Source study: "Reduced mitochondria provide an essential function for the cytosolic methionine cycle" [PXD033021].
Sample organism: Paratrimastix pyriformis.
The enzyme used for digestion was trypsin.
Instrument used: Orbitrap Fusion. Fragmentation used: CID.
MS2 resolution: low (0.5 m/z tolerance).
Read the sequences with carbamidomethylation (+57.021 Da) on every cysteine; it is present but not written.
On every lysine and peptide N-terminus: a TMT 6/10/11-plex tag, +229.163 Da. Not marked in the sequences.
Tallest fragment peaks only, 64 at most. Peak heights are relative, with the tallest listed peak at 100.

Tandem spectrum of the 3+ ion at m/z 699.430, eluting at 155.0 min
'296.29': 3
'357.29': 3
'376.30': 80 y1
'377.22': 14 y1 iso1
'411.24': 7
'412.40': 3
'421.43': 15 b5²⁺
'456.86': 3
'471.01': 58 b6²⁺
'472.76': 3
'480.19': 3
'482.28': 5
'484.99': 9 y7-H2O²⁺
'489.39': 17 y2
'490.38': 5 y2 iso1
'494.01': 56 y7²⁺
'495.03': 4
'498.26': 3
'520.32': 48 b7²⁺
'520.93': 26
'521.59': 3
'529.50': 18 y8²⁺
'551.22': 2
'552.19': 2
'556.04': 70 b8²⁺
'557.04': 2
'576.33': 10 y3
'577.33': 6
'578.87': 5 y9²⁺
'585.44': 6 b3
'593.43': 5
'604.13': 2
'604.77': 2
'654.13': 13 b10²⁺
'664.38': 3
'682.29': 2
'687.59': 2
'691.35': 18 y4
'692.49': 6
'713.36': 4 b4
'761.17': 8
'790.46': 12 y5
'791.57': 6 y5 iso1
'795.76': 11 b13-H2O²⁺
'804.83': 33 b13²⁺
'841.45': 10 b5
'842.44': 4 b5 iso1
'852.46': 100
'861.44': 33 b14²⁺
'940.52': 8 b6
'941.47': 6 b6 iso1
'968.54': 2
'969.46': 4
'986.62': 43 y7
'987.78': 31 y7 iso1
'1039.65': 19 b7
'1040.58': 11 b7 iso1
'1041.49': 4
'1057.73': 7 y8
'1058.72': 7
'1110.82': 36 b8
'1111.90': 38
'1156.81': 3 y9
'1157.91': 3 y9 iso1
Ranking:
1. EILQQVVAPVVDSLK | 0.99
Elemental formula: C90[13C]8H168N20[15N]2O27
Theoretical neutral mass: 2095.2658 Da
Bond coverage: 11 of 14
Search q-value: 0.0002
Measured neutral mass: 2095.268 Da
Residues whose order the peaks leave open: E1-L3, P9-V10